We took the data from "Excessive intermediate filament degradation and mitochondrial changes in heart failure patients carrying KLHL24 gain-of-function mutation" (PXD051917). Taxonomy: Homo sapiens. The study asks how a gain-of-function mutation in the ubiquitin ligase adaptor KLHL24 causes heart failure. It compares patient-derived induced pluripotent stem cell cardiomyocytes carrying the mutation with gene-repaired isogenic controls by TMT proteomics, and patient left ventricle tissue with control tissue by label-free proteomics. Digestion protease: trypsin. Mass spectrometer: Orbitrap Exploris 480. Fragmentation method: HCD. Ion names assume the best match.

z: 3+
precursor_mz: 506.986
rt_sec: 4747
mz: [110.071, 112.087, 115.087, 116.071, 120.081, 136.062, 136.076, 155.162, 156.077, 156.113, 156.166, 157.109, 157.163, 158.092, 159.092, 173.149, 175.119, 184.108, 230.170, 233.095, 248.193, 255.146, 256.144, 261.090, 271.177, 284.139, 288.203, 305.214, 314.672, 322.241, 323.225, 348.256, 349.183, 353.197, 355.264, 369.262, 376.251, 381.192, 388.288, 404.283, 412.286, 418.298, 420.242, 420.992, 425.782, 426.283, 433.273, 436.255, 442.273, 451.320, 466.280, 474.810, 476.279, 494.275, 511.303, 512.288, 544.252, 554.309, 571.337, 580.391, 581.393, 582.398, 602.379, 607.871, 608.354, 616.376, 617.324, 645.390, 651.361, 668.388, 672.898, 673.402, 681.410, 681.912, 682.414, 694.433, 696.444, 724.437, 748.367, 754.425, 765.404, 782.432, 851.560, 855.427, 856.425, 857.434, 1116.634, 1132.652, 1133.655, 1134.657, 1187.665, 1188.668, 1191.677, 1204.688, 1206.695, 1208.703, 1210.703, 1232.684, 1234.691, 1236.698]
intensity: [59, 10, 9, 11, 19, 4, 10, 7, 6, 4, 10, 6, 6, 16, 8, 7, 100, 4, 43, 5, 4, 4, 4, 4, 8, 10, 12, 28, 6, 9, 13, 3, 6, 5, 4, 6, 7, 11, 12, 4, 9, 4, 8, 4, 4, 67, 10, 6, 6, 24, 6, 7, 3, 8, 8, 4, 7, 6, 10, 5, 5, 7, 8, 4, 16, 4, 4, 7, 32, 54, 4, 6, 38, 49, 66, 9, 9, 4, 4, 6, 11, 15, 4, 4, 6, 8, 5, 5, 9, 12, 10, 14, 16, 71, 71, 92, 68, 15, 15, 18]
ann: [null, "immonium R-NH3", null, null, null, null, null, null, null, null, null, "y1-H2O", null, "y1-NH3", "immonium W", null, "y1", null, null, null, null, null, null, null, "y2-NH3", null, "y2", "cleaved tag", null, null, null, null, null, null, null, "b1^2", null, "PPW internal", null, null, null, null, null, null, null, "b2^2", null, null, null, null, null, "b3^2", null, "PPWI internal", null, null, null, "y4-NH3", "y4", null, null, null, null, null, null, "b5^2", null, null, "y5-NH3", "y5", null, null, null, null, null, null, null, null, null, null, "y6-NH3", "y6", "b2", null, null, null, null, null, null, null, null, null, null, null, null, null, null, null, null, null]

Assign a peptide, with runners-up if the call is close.
[TMTpro]-K[TMTpro]NPPWIR
Assignment confidence: very strong

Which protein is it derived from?
Large ribosomal subunit protein uL24m (MRPL24, Q96A35), residues 34 to 40.

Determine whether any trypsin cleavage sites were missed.
Number missed: 1, directly after K1.